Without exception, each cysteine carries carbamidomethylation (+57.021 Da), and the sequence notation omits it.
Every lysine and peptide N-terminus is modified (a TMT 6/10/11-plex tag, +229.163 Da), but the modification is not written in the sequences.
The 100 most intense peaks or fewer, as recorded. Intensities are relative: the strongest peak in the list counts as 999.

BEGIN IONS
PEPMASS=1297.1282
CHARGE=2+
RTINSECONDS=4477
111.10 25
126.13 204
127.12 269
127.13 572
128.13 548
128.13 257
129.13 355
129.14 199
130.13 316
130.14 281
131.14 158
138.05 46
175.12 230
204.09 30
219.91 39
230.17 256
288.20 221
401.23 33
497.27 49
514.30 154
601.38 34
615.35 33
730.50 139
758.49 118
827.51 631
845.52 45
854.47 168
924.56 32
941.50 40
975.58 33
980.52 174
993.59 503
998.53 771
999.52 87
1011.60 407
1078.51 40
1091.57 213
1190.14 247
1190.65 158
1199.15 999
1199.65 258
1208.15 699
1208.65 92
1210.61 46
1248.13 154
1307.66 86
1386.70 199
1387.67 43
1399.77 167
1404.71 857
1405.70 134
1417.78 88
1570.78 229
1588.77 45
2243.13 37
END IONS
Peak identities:
- tag reporter, 126.13
- tag reporter, 127.12
- tag reporter, 127.13
- tag reporter, 128.13
- tag reporter, 128.13
- tag reporter, 129.13
- tag reporter, 129.14
- tag reporter, 130.13
- tag reporter, 130.14
- tag reporter, 131.14
- y1, 175.12
- cleaved tag, 230.17
- y2, 288.20
- b2, 401.23
- y4-NH3, 497.27
- y4, 514.30
- y5, 615.35
- a3, 730.50
- b3, 758.49
- b4-H3PO4, 827.51
- y8, 854.47
- b5-H3PO4, 924.56
- y9, 941.50
- y10-H2O, 980.52
- y10, 998.53
- y10 isotope, 999.52
- b6-H3PO4, 1091.57
- y12, 1210.61
- parent-H3PO4++, 1248.13
- y13, 1307.66
- y14-H2O, 1386.70
- y14-NH3, 1387.67
- y14, 1404.71
- y14 isotope, 1405.70
- y16-H3PO4, 1570.78
Leading candidate: GNKS(+79.97)PS(+79.97)PPPDGSPAATPEIR (0.99)
Modified residues: phosphorylation on S4 and phosphorylation on S6
Chemical formula: C100[13C]8H177N27[15N]2O40P2
Theoretical neutral mass: 2592.2392 Da
Precursor mass error: +1.0 ppm
Explained intensity: 67%
From protein: Myc box-dependent-interacting protein 1 (Bin1, O08539)
Location: 293-312
Organism: Mus musculus
Precursor neutral mass: 2592.242 Da
Stretches of unproven order: G1-N2, S4-S6, P9-D10, P13-A15, P17-E18

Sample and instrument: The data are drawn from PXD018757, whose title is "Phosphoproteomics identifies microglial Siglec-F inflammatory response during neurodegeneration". The biological material was derived from Mus musculus. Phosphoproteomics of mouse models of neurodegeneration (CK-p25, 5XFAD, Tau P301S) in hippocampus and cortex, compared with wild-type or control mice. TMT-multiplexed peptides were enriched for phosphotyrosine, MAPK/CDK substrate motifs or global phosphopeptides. Sample conditions: method: TMT labelled, phosphopeptide enrichment, LC-MS/MS. Peptides were generated by digestion with trypsin. Note that fragmentation was by HCD.